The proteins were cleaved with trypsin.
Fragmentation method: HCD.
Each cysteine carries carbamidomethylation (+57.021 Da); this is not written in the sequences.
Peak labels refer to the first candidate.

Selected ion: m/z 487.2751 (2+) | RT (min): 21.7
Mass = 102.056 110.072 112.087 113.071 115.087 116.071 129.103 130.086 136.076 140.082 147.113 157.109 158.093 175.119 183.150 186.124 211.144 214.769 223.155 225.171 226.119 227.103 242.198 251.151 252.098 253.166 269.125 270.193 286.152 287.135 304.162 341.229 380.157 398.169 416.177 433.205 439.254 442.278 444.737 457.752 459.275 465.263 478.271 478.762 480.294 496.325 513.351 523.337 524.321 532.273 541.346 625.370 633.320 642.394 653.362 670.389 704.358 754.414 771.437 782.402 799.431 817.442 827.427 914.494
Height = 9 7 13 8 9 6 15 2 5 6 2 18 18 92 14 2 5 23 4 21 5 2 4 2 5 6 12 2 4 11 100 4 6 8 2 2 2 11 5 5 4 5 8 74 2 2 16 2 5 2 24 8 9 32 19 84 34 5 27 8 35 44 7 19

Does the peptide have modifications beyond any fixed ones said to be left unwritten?
No reportable modification.

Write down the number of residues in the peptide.
8 residues.

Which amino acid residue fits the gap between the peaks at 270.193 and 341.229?
The distance between the peaks is 71.036, which fits the residue mass of alanine (A), 71.037.

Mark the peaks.
m/z 175.12: y1
m/z 304.16: y2
m/z 433.21: y3
m/z 532.27: y4
m/z 633.32: y5
m/z 704.36: y6
m/z 817.44: y7
m/z 270.19: b2
m/z 341.23: b3
m/z 442.28: b4
m/z 541.35: b5
m/z 670.39: b6
m/z 799.43: b7
m/z 157.11: y1-H2O
m/z 158.09: y1-NH3
m/z 286.15: y2-H2O
m/z 287.14: y2-NH3
m/z 416.18: y3-NH3
m/z 253.17: b2-NH3
m/z 523.34: b5-H2O
m/z 524.32: b5-NH3
m/z 653.36: b6-NH3
m/z 782.40: b7-NH3
m/z 242.20: a2
m/z 513.35: a5
m/z 642.39: a6
m/z 771.44: a7
m/z 478.27: precursor-H2O^2
m/z 478.76: precursor-NH3^2
m/z 102.06: immonium E
m/z 112.09: immonium R-NH3

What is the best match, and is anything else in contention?
RLATVEER, probability 0.99